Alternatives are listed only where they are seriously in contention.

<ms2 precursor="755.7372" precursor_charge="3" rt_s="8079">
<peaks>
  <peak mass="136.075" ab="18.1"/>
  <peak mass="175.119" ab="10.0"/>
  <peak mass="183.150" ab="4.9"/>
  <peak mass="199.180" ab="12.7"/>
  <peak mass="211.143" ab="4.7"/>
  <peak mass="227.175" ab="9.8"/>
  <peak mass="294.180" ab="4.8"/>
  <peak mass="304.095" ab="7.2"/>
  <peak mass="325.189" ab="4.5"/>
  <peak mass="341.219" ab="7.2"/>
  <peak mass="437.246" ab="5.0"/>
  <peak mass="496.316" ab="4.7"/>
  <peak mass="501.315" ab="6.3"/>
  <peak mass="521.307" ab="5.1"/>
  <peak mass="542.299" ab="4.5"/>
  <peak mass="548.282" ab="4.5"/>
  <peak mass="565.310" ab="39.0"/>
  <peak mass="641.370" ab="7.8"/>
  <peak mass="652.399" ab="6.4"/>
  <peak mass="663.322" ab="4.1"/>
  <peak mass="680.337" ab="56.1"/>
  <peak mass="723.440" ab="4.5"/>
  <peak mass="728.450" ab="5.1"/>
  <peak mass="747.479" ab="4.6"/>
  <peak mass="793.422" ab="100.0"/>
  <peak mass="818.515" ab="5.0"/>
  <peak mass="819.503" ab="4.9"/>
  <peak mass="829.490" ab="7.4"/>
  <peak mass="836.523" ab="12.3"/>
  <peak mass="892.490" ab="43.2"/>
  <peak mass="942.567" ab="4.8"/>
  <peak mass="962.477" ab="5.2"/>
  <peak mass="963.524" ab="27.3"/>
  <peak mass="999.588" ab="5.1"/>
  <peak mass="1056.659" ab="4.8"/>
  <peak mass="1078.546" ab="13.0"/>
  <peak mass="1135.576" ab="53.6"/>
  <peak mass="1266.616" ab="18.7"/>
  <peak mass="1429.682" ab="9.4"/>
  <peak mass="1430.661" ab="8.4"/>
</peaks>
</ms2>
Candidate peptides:
1) LLNPLTLAYMGDAVLDQYVR, 0.99
Modified residues: none
Molecular formula: C103H165N25O30S
Calculated monoisotopic mass: 2264.1875 Da
Precursor error: +1.0 ppm
Explained intensity: 87%
Backbone bonds with an ion: 14 of 19
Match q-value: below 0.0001
Annotated peaks: y1 = 175.119 | y3 = 437.246 | y4 = 565.310 | y5 = 680.337 | y6 = 793.422 | y7 = 892.490 | y8 = 963.524 | y9 = 1078.546 | y10 = 1135.576 | y11 = 1266.616 | y12 = 1429.682 | b2 = 227.175 | b3 = 341.219 | b6 = 652.399 | b8 = 836.523 | b9 = 999.588 | y4-NH3 = 548.282 | b7-H2O = 747.479 | b8-H2O = 818.515 | b8-NH3 = 819.503 | a2 = 199.180 | int PL-CO = 183.150 | int PL = 211.143 | int MGD = 304.095 | int LNP = 325.189 | int PLTLA = 496.316 | imm(Y) = 136.075

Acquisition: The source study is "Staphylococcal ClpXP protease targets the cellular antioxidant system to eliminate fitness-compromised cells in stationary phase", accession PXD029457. Source species: Staphylococcus aureus. Protein cleavage by trypsin. MS/MS acquired on Orbitrap Fusion Lumos.